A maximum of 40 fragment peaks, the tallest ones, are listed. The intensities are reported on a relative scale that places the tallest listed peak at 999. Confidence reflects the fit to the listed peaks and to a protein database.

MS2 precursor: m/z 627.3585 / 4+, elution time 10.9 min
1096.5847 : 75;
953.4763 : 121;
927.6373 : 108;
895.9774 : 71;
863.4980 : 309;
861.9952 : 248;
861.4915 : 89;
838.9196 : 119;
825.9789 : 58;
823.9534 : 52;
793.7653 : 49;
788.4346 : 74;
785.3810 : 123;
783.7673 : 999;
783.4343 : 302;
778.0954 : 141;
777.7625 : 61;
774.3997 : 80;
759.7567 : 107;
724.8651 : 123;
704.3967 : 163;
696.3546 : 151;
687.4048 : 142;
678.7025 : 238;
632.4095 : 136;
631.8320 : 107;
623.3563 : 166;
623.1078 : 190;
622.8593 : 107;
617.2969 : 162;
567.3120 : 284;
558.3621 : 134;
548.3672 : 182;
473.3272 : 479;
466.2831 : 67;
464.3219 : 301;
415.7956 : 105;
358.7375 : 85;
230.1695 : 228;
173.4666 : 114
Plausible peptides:
1) (+229.16)-K(+229.16)EGSASDEEGVEK(+229.16)PK(+229.16) 0.99
PTMs: a TMT 6/10/11-plex tag on the N-terminus, a TMT 6/10/11-plex tag on K1, a TMT 6/10/11-plex tag on K13 and a TMT 6/10/11-plex tag on K15 | Chemical formula: C97[13C]16H188N22[15N]4O36 | Matched intensity: 44% | Backbone bonds with an ion: 10 of 14 | Protein: Meiotic expression up-regulated protein 6 PH domain-containing protein (CTHT_0073550, G0SHV9) | Residues: 477-491 | Species: Chaetomium thermophilum | Precursor neutral mass: 2505.405 Da | Order taken from the database: K1-E2, G3-S4, S6-D7, P14-K15
Ion assignments: 230.1695: whole tag | 358.7375: b2++ | 415.7956: y3++ | 466.2831: b5++ | 473.3272: y2 | 558.3621: y6++ | 567.3120: b7++ | 622.8593: p-H2O++++ | 623.1078: p-NH3++++ | 623.3563: p-NH3++++ isotope | 631.8320: b8++ | 678.7025: b13+++ | 687.4048: y8++ | 696.3546: b9++ | 724.8651: b10++ | 774.3997: b11++ | 788.4346: y10++ | 823.9534: y11++ | 838.9196: b12++ | 895.9774: y13++

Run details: The sample derives from Thermochaetoides thermophila. Conditions of this sample: strain: CGMCC 3.17990; material: mycelium; medium: CCM medium; time: 3 days growth; temperature: 30, 50 and 55 °C mixed in one TMT set; fraction: 8. Protein cleavage by trypsin. Fragmentation was carried out by HCD, with Q Exactive Plus as the instrument.